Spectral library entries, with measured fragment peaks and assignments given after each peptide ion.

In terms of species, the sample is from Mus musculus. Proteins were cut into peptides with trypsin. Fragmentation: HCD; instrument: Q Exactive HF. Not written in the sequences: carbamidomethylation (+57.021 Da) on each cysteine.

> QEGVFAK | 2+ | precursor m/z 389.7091
{110.0717, 0.15}
{112.0874, 0.03}
{120.0811, 0.67} imm F
{129.0661, 0.11}
{129.1025, 1.00} y1-H2O
{130.0502, 0.04}
{130.0865, 0.50} y1-NH3
{136.0758, 0.08}
{147.1129, 0.57} y1
{155.1178, 0.04}
{157.0974, 0.04} internal GV
{158.0926, 0.07}
{159.0918, 0.05}
{167.0816, 0.12}
{171.1493, 0.06}
{175.1191, 0.40}
{183.1129, 0.04}
{191.1182, 0.10} internal FA-CO
{195.0767, 0.21}
{196.1447, 0.05}
{197.1286, 0.10}
{199.1806, 0.05}
{200.1396, 0.09} y2-H2O
{201.1237, 0.05} y2-NH3
{212.1031, 0.14}
{213.0872, 0.12}
{215.1392, 0.05}
{218.1501, 0.41} y2
{219.1130, 0.05} internal FA
{223.0713, 0.05}
{224.1396, 0.05}
{230.1139, 0.04} a2
{240.0981, 0.11} b2-H2O
{240.1342, 0.06}
{241.0820, 0.18} b2-NH3
{254.1865, 0.07}
{258.1447, 0.03}
{259.1440, 0.04}
{282.1816, 0.04}
{288.2031, 0.09}
{297.1195, 0.10} b3-H2O
{298.1038, 0.04} b3-NH3
{304.1657, 0.12} internal GVF
{310.1763, 0.08}
{312.1779, 0.21}
{351.1664, 0.07}
{365.2184, 0.36} y3
{368.1930, 0.19}
{369.1772, 0.12}
{380.7032, 0.03} precursor-H2O²⁺
{396.1880, 0.30} b4-H2O
{397.1745, 0.04} b4-NH3
{427.2050, 0.04}
{464.2863, 0.03} y4
{515.2620, 0.10}
{521.3092, 0.21} y5
{532.2632, 0.11}
{536.2343, 0.03}
{543.2567, 0.21} b5-H2O
{581.3049, 0.07}
{608.3767, 0.03}
{614.2946, 0.04} b6-H2O
{647.2896, 0.08}
{666.3477, 0.03}
Match probability: 0.99

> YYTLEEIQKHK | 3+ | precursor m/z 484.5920
{110.0718, 0.15} imm H
{119.0496, 0.08}
{120.0812, 0.06}
{127.0870, 0.02}
{129.1026, 0.17} y1-H2O
{130.0866, 0.07} y1-NH3
{136.0760, 1.00} imm Y
{142.1231, 0.02}
{143.1181, 0.02}
{147.0443, 0.02}
{147.1130, 0.10} y1
{156.0773, 0.04}
{158.0925, 0.02}
{169.1339, 0.02}
{175.1193, 0.08}
{185.1651, 0.08}
{187.1445, 0.30} internal TL-CO
{192.1023, 0.06}
{197.1289, 0.04} internal TL-H2O
{215.1395, 0.10} internal TL
{225.0986, 0.02}
{231.1244, 0.08}
{235.1191, 0.02}
{237.1238, 0.05} internal YT-CO
{239.1506, 0.03}
{240.1345, 0.05}
{241.0826, 0.02} internal EE-H2O
{242.1501, 0.04} internal IQ
{243.1345, 0.03} internal LE
{246.1246, 0.02}
{247.1081, 0.05} internal YT-H2O
{248.1509, 0.02}
{249.1600, 0.02}
{254.1178, 0.02}
{257.1614, 0.02} internal QK
{258.1451, 0.02}
{259.0928, 0.02} internal EE
{265.1187, 0.03} internal YT
{266.1616, 0.12} y2-H2O
{283.1446, 0.02}
{284.1720, 0.10} y2
{299.1394, 0.21} a2
{326.1716, 0.02} internal TLE-H2O
{344.1814, 0.02} internal TLE
{354.1658, 0.02} internal LEE-H2O
{372.1777, 0.02} internal LEE
{389.2509, 0.02}
{405.2137, 0.02}
{412.2678, 0.03} y3
{474.2691, 0.02}
{489.3036, 0.02}
{523.3002, 0.03} y4-NH3
{529.2746, 0.04}
{540.3252, 0.03} y4
{618.3371, 0.02}
{628.3401, 0.03}
{653.4101, 0.05} y5
{747.3799, 0.05}
{765.4008, 0.02}
{782.4535, 0.04} y6
{836.4394, 0.02}
{893.4822, 0.03} y7-H2O
{911.4977, 0.09} y7
{1024.5808, 0.02} y8
Match probability: 0.95

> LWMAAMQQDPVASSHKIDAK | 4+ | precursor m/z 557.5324
{110.0718, 0.26} imm H
{120.0812, 0.16}
{127.0870, 0.15}
{129.0662, 0.22}
{129.1026, 0.70} y1-H2O
{130.0655, 0.13}
{130.0866, 0.28} y1-NH3
{132.0811, 0.17}
{141.1025, 0.76}
{147.1130, 0.36} y1
{159.0919, 0.54} imm W
{169.1338, 1.00} internal PV-CO
{175.0903, 0.31} internal MA-CO
{181.0610, 0.15}
{185.0925, 0.12} internal DP-CO
{187.0869, 0.33}
{197.1289, 0.38} internal PV
{200.1395, 0.13} y2-H2O
{203.0852, 0.40} internal MA
{213.0874, 0.18} internal DP
{218.1503, 0.94} y2
{226.0827, 0.13}
{227.0666, 0.20}
{240.0982, 0.30}
{244.0931, 0.13} internal QD
{260.1068, 0.24} internal MQ
{266.1615, 0.22} internal HK
{268.1659, 0.16} internal PVA
{272.1761, 0.51} a2
{274.1223, 0.66} internal MAA
{290.1324, 0.13} internal WM-CO
{300.1710, 0.92} b2
{312.1555, 0.13} internal DPV
{318.1273, 0.18} internal WM
{333.1773, 0.26} y3
{338.0983, 0.13}
{354.1413, 0.19}
{355.1252, 0.22}
{387.2070, 0.20}
{389.1647, 0.25} internal WMA
{431.2120, 0.26} b3
{440.2271, 0.13} internal SSHK
{442.2466, 0.14}
{446.2617, 0.24} y4
{460.2018, 0.17} internal WMAA
{502.2493, 0.23} b4
{511.2635, 0.31}
{528.2646, 0.14}
{545.2914, 0.22} a5
{573.2866, 0.52} b5
{574.3568, 0.28} y5
{576.8232, 0.37} y11²⁺
{606.3368, 0.14}
{624.3483, 0.15}
{707.3841, 0.16}
{711.4166, 0.19} y6
{739.3745, 0.42}
{798.4491, 0.20} y7
{810.4124, 0.18}
{885.4807, 0.41} y8
{935.4973, 0.29}
{956.5177, 0.72} y9
{1055.5853, 0.16} y10
{1152.6406, 0.22} y11
Match probability: 0.99